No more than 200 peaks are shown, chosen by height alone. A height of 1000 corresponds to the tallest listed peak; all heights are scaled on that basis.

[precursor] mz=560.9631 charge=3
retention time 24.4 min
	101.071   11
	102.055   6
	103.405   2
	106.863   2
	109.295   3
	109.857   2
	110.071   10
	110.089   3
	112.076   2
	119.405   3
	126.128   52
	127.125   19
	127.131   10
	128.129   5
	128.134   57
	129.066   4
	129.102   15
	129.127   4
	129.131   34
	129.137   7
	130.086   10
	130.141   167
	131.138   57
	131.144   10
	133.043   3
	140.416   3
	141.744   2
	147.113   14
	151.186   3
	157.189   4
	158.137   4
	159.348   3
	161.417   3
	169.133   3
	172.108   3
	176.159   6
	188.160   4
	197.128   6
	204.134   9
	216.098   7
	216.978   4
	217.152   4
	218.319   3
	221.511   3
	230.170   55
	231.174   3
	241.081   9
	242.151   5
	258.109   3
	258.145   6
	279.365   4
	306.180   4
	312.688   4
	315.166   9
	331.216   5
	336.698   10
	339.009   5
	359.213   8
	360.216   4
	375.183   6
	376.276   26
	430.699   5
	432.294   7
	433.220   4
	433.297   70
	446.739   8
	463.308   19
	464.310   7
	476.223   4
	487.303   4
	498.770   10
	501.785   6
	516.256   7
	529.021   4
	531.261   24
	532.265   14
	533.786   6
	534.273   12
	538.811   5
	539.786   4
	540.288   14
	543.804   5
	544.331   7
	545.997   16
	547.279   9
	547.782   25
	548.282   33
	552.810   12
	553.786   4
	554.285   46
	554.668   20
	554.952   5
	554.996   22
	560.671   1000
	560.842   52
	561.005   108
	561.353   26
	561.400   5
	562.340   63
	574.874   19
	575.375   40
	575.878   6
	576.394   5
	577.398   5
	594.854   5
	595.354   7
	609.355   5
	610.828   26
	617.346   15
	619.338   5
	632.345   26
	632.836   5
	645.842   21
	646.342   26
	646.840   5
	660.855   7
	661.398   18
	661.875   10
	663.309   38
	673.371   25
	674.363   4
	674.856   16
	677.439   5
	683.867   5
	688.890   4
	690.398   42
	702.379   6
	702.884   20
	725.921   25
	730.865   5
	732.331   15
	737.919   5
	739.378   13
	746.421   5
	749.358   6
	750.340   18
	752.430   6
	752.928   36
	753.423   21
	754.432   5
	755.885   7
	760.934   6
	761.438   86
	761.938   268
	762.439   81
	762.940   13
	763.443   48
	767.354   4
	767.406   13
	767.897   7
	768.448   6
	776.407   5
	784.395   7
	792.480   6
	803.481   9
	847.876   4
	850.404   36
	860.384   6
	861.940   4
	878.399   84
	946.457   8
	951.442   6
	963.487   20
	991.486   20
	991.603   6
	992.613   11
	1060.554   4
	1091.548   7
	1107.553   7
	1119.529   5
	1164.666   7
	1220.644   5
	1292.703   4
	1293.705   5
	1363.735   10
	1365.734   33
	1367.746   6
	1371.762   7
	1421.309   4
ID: REFTESQLQEGK[TMT6plex]
Confidence: 0.99
Modified residues: a TMT 6/10/11-plex tag on K12
Formula: C69[13C]4H118N19[15N]O25
Mass error: -0.4 ppm
From protein: Transgelin (TAGLN, A0ABI8ADB1)
Location: 190-201
Taxon: Felis catus
Measured neutral mass: 1679.867 Da
Order not fixed by the main ion series: R1-F3, T4-E5, Q9-E10
Annotation:
  101.071 imm Q
  102.055 imm E
  126.128 reporter ion
  127.125 reporter ion
  127.131 reporter ion
  128.129 reporter ion
  128.134 reporter ion
  129.127 reporter ion
  129.131 reporter ion
  129.137 reporter ion
  130.141 reporter ion
  131.138 reporter ion
  131.144 reporter ion
  217.152 y(2)++
  230.170 intact tag
  231.174 intact tag 13C
  336.698 y(4)-H2O++
  376.276 y(1)
  430.699 b(7)-H2O++
  433.220 b(3)
  433.297 y(2)
  516.256 b(4)-H2O
  544.331 y(3)-H2O
  663.309 b(5)
  673.371 y(4)-NH3
  690.398 y(4)
  732.331 b(6)-H2O
  750.340 b(6)
  803.481 y(5)
  850.404 a(7)
  860.384 b(7)-H2O
  878.399 b(7)
  963.487 a(8)
  991.486 b(8)

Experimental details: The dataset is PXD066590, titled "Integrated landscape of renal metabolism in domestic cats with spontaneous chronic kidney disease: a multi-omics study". The sample was sourced from Felis catus. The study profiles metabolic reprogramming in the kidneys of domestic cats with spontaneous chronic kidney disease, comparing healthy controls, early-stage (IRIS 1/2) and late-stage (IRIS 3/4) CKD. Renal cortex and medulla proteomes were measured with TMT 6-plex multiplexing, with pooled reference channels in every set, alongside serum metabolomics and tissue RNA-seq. The protease here was trypsin. Spectra were acquired on Orbitrap Fusion Lumos.